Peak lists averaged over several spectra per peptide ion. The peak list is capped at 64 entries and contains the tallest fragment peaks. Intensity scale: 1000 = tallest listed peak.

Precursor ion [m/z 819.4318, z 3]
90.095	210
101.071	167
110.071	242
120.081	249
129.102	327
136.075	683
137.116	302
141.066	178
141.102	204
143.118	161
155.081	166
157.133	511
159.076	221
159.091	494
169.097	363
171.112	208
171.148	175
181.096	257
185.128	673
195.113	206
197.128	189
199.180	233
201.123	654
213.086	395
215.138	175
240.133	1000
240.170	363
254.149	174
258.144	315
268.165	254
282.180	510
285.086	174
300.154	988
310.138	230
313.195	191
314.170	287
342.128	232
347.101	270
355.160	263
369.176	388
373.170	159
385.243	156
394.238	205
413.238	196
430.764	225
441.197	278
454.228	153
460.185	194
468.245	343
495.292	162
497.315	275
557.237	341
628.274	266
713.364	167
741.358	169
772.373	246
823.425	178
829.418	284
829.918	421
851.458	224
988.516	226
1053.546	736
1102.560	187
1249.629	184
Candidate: ALDILTATPPDVFNHNLENVPR[Label:13C(6)15N(4)] [90%]
Calculated mass: 2455.2735 Da
Bond coverage: 10 of 21
Protein's organism: Escherichia coli
Order not fixed by the main ion series: A1-L2, L5-T8, P9-V12, N16-E18, N19-V20, P21-R22
Fragment annotation: 282.180 (y2+) | 495.292 (y4+) | 851.458 (y7+) | 988.516 (y8+) | 1102.560 (y9+) | 1249.629 (y10+) | 829.418 (y14++) | 185.128 (b2+) | 300.154 (b3+) | 413.238 (b4+) | 772.373 (y13-NH3++) | 157.133 (a2+) | 385.243 (a4+) | 310.138 (internal PPD) | 110.071 (Imm-H) | 120.081 (Imm-F) | 829.918 (y14++ 13C)

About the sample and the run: Material from Escherichia coli was analysed. The peptide ions were fragmented by HCD.